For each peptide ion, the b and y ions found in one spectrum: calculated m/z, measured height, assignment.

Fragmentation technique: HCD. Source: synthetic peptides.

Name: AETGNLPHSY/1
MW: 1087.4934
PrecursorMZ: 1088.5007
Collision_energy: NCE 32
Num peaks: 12
201.087 2 b2
406.172 26 y3
473.199 9 b5
503.225 100 y4
586.283 19 b6
616.309 8 y5
683.336 2 b7
730.352 2 y6
787.373 3 y7
820.395 17 b8
888.421 9 y8
907.427 11 b9

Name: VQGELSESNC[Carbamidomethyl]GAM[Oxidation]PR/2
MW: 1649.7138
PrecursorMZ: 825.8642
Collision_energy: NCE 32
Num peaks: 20
175.119 4 y1
228.134 76 b2
272.172 48 y2
285.156 28 b3
414.198 27 b4
419.207 16 y3
490.244 6 y4
527.282 4 b5
547.266 24 y5
614.314 2 b6
707.296 22 y6
743.357 2 b7
776.330 5 y14++
821.339 23 y7
908.371 66 y8
1037.414 42 y9
1124.446 100 y10
1237.530 49 y11
1366.573 9 y12
1423.594 70 y13

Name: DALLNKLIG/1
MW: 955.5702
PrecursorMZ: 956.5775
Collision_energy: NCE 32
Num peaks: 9
187.071 14 b2
300.155 81 b3
413.239 30 b4
430.302 16 y4
527.282 14 b5
544.345 9 y5
655.377 14 b6
768.461 100 b7
881.545 30 b8

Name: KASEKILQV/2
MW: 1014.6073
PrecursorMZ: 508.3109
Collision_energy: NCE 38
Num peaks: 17
118.086 35 y1
200.139 39 b2
246.145 43 y2
287.171 13 b3
329.200 9 b6++
359.229 9 y3
385.742 13 b7++
416.214 100 b4
449.771 9 b8++
544.309 78 b5
600.408 17 y5
657.393 65 b6
729.451 4 y6
770.477 48 b7
816.483 22 y7
887.520 22 y8
898.536 9 b8

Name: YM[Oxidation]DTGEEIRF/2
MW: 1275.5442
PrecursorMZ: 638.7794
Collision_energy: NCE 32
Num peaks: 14
166.086 5 y1
311.106 16 b2
322.187 8 y2
426.133 8 b3
435.271 17 y3
527.181 2 b4
556.240 2 b9++
557.248 2 y9++
564.314 12 y4
693.357 8 y5
750.378 40 y6
851.426 43 y7
966.453 100 y8
1113.488 9 y9

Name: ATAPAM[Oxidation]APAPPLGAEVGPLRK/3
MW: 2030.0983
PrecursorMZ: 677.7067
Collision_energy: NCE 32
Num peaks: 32
147.113 2 y1
173.092 4 b2
244.129 2 b3
285.690 2 y5++
335.224 4 y6++
341.182 1 b4
399.745 2 y7++
435.264 4 y8++
463.775 6 y9++
513.351 8 y4
559.254 2 b6
568.843 5 y11++
570.372 25 y5
617.369 100 y12++
630.292 3 b7
652.888 5 y13++
669.441 16 y6
701.414 26 y14++
736.933 16 y15++
798.381 5 b9
798.483 6 y7
810.451 7 y16++
845.969 5 y17++
869.520 5 y8
894.495 13 y18++
926.542 26 y9
930.014 3 y19++
1039.626 6 y10
1136.679 17 y11
1233.731 14 y12
1304.769 2 y13
1401.821 9 y14

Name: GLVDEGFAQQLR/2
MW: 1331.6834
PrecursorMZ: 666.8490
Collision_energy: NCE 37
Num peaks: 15
171.113 41 b2
175.119 24 y1
270.181 7 b3
288.203 11 y2
385.208 4 b4
416.262 14 y3
514.251 2 b5
544.320 24 y4
615.357 52 y5
762.426 28 y6
819.447 100 y7
948.490 55 y8
1045.495 5 b10
1063.517 95 y9
1162.585 17 y10

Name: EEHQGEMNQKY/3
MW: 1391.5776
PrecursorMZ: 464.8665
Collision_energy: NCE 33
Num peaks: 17
182.081 51 y1
276.642 2 y4++
310.176 96 y2
342.163 5 y5++
355.641 2 b6++
396.151 32 b3
438.235 23 y3
524.210 18 b4
552.278 100 y4
567.753 4 y9++
581.231 32 b5
606.259 4 b10++
683.318 39 y5
710.274 72 b6
841.315 7 b7
869.382 4 y7
955.357 4 b8

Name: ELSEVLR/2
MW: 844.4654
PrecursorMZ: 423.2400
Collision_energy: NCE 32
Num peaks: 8
175.119 40 y1
243.134 5 b2
288.203 34 y2
302.177 3 y5++
387.271 55 y3
516.314 27 y4
603.346 100 y5
716.430 6 y6

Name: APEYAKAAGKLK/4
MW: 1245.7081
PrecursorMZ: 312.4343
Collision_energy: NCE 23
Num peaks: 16
147.113 4 y1
169.097 1 b2
258.679 2 y5++
260.197 3 y2
294.197 7 y6++
330.671 5 b6++
358.245 3 y7++
366.190 2 b7++
392.564 100 y11+++
393.763 5 y8++
445.313 8 y4
461.203 5 b4
475.295 12 y9++
516.350 9 y5
539.816 12 y10++
587.388 8 y6

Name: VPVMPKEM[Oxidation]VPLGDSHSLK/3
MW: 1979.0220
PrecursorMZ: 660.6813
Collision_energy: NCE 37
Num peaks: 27
147.113 13 y1
197.128 84 b2
260.197 5 y2
296.197 8 b3
347.229 14 y3
427.237 6 b4
464.735 5 b8++
477.256 18 y9++
484.288 11 y4
524.290 2 b5
571.320 28 y5
686.347 7 y6
705.362 2 b13++
728.877 6 y13++
743.368 41 y7
777.403 25 y14++
842.923 10 y15++
856.452 24 y8
892.458 3 y16++
917.466 3 b17++
928.463 8 b8
953.505 100 y9
1027.531 2 b9
1052.573 8 y10
1199.609 5 y11
1328.651 4 y12
1553.799 2 y14

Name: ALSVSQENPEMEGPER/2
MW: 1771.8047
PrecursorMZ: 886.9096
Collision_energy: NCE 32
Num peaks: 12
175.119 24 y1
185.128 28 b2
272.160 36 b3
401.214 10 y3
458.236 53 y4
587.278 19 y5
718.319 22 y6
944.414 100 y8
1058.457 47 y9
1187.500 37 y10
1315.558 18 y11
1402.590 50 y12

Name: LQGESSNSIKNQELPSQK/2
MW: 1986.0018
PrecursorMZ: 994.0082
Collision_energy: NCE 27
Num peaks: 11
242.150 13 b2
459.256 100 y4
572.340 20 y5
780.405 13 y14++
873.437 33 y16++
937.466 7 y17++
943.484 13 y8
1071.579 20 y9
1271.695 7 y11
1415.676 13 b13
1528.760 40 b14

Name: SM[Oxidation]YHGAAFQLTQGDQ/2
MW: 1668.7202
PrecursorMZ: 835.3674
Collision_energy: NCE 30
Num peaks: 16
147.076 100 y1
262.103 18 y2
319.125 16 y3
441.184 4 b8++
447.183 19 y4
505.213 13 b9++
535.197 7 b4
548.231 20 y5
661.315 6 y6
663.255 17 b6
789.374 5 y7
881.361 23 b8
1009.420 35 b9
1122.504 26 b10
1223.551 8 b11
1351.610 7 b12